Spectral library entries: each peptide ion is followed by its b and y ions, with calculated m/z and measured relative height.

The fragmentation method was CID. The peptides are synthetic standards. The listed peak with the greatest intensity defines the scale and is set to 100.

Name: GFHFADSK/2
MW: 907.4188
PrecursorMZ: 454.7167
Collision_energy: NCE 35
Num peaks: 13
147.113 2 y1
234.145 72 y2
342.156 10 b3
349.172 2 y3
352.672 33 y6^2+
420.209 4 y4
426.206 1 y7^2+
489.224 4 b4
560.262 3 b5
567.277 18 y5
675.289 100 b6
704.336 6 y6
762.321 3 b7

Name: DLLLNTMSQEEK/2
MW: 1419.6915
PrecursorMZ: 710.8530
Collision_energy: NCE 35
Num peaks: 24
229.118 9 b2
276.155 6 y2
342.202 24 b3
376.168 3 y6^2+
405.198 7 y3
455.286 23 b4
483.713 3 y8^2+
533.257 10 y4
540.255 6 y9^2+
569.329 7 b5
596.798 30 y10^2+
620.289 40 y5
653.340 17 y11^2+
670.377 11 b6
751.329 24 y6
801.417 10 b7
852.377 33 y7
888.450 6 b8
966.420 100 y8
1016.508 9 b9
1079.504 46 y9
1145.551 6 b10
1192.588 23 y10
1274.593 10 b11

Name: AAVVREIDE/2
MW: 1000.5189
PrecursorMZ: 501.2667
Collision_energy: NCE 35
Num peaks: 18
143.081 1 b2
148.060 5 y1
242.150 34 b3
263.087 54 y2
313.685 5 b6^2+
331.161 6 y5^2+
341.218 8 b4
370.227 2 b7^2+
376.171 3 y3
427.740 12 b8^2+
430.230 38 y7^2+
465.748 2 y8^2+
626.362 7 b6
661.315 24 y5
739.446 100 b7
760.384 38 y6
854.473 40 b8
859.452 27 y7

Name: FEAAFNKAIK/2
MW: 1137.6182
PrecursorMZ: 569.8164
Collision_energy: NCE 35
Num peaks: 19
260.197 5 y2
277.118 41 b2
331.234 8 y3
348.155 20 b3
360.724 4 y6^2+
396.242 4 y7^2+
419.193 5 b4
431.761 100 y8^2+
440.222 4 b8^2+
459.329 5 y4
496.282 25 y9^2+
680.304 2 b6
720.440 39 y6
791.477 31 y7
808.399 3 b7
862.515 75 y8
879.436 11 b8
991.557 6 y9
992.520 28 b9

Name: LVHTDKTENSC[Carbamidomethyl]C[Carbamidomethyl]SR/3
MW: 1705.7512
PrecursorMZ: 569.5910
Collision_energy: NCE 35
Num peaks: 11
213.160 4 b2
350.219 15 b3
422.182 4 y3
462.743 4 b8^2+
563.280 58 b10^2+
582.212 8 y4
628.753 15 y10^2+
669.244 12 y5
679.277 85 y11^2+
747.807 100 y12^2+
783.287 8 y6

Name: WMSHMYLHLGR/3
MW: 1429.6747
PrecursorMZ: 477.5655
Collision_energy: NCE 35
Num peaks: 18
175.119 24 y1
232.140 7 y2
241.645 21 y4^2+
271.613 28 b4^2+
298.187 3 y5^2+
318.127 10 b2
345.224 24 y3
405.159 7 b3
445.239 7 y7^2+
482.283 14 y4
513.769 21 y8^2+
543.736 10 b8^2+
557.285 100 y9^2+
595.367 14 y5
600.278 31 b9^2+
622.805 55 y10^2+
758.431 3 y6
889.471 3 y7

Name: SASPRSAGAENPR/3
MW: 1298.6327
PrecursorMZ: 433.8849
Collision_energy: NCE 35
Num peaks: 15
159.076 8 b2
246.108 3 b3
258.132 2 y4^2+
272.172 2 y2
293.651 2 y5^2+
322.162 2 y6^2+
386.215 6 y3
393.199 1 b9^2+
457.720 1 b10^2+
515.257 5 y4
527.773 20 y10^2+
563.268 3 b12^2+
571.289 100 y11^2+
606.808 2 y12^2+
643.316 2 y6

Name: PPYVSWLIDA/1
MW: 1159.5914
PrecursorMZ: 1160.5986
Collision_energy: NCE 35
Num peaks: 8
358.176 4 b3
457.245 26 b4
544.277 9 b5
730.356 9 b6
843.440 52 b7
956.524 66 b8
1063.546 6 y9
1071.551 100 b9

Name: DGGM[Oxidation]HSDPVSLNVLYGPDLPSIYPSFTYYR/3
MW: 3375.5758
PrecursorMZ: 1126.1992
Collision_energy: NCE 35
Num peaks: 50
501.246 4 y3
601.203 2 b6
602.293 9 y4
605.301 2 y9^2+
613.759 4 b12^2+
663.293 25 b13^2+
697.343 22 y11^2+
716.230 7 b7
719.835 13 b14^2+
749.362 3 y5
753.885 2 y12^2+
801.367 16 b15^2+
829.878 7 b16^2+
859.925 23 y14^2+
878.404 1 b17^2+
888.436 64 y15^2+
912.352 18 b9
933.446 70 y7
935.917 18 b18^2+
969.967 26 y16^2+
992.459 100 b19^2+
999.384 1 b10
1026.509 9 y17^2+
1076.043 7 y18^2+
1084.502 6 b21^2+
1096.510 83 y8
1112.468 12 b11
1133.065 2 y19^2+
1141.044 8 b22^2+
1209.594 10 y9
1222.576 52 b23^2+
1226.511 8 b12
1233.123 4 y21^2+
1282.657 2 y22^2+
1296.626 4 y10
1314.618 2 b25^2+
1325.579 15 b13
1388.152 3 b26^2+
1388.697 8 y24^2+
1393.679 98 y11
1438.663 17 b14
1506.763 6 y12
1601.726 34 b15
1602.771 28 y28^2+
1658.748 13 b16
1718.842 13 y14
1775.864 15 y15
1870.828 2 b18
1938.927 6 y16
1983.912 5 b19

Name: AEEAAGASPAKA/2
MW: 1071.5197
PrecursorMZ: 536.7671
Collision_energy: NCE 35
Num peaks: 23
201.087 21 b2
218.150 6 y2
289.187 2 y3
330.130 15 b3
372.206 3 y9^2+
386.240 62 y4
401.167 18 b4
436.727 10 y10^2+
472.204 56 b5
473.272 68 y5
492.243 29 b11^2+
501.249 6 y11^2+
529.225 5 b6
544.309 8 y6
600.262 76 b7
601.330 100 y7
672.367 35 y8
687.294 53 b8
743.405 25 y9
784.347 2 b9
855.384 31 b10
872.447 35 y10
983.479 3 b11